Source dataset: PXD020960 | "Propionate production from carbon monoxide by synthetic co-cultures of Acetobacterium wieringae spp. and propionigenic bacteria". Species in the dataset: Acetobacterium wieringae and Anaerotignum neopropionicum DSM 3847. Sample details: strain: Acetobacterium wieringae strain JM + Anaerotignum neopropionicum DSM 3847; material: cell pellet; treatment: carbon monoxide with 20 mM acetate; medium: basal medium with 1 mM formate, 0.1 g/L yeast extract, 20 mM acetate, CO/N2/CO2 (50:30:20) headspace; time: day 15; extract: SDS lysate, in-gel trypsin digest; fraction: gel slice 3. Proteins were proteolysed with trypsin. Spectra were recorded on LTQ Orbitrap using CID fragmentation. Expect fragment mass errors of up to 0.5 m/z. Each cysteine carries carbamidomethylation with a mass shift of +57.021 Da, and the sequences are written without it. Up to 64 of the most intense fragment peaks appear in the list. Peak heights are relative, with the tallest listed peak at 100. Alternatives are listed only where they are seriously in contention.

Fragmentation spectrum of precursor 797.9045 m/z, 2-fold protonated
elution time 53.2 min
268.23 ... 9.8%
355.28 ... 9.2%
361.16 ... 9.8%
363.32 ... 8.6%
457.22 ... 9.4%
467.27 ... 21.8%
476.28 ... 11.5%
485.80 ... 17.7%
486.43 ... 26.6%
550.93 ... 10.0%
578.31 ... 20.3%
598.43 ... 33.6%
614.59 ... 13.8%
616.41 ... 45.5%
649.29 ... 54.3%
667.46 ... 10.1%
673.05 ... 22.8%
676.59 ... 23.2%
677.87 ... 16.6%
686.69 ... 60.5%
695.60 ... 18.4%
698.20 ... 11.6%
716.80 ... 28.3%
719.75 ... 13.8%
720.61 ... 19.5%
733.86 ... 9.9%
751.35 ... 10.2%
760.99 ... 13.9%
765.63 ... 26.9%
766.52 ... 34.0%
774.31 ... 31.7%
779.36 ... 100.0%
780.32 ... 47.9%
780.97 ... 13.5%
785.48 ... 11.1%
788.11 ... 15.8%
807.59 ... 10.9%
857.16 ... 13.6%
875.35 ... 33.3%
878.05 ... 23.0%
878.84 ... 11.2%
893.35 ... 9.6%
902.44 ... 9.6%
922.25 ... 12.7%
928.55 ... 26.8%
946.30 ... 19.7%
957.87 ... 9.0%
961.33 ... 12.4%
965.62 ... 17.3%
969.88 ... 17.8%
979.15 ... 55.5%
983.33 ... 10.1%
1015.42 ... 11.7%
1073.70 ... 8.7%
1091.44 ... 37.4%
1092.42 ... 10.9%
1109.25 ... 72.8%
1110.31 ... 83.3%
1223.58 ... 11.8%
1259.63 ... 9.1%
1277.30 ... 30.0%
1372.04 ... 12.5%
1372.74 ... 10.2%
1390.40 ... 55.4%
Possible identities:
#1 GLNSIMTGTAYPALW (99%)
Modified residues: none | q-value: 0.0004 | Protein: R-phenyllactate dehydratase subunit alpha (fldB, A0A136WE19) | Taxon: Anaerotignum neopropionicum | Neutral mass: 1593.794 Da | Stretches of unproven order: G1-S4, P12-A13
Fragment annotation: 649.29 -> y5+, 878.05 -> y8+, 979.15 -> y9+, 1110.31 -> y10+, 1223.58 -> y11+, 616.41 -> b6+, 774.31 -> b8+, 875.35 -> b9+, 946.30 -> b10+, 1109.25 -> b11+, 1277.30 -> b13+, 1390.40 -> b14+, 961.33 -> y9-H2O+, 857.16 -> b9-H2O+, 1091.44 -> b11-H2O+, 457.22 -> a5+, 1092.42 -> b11-H2O+ M+1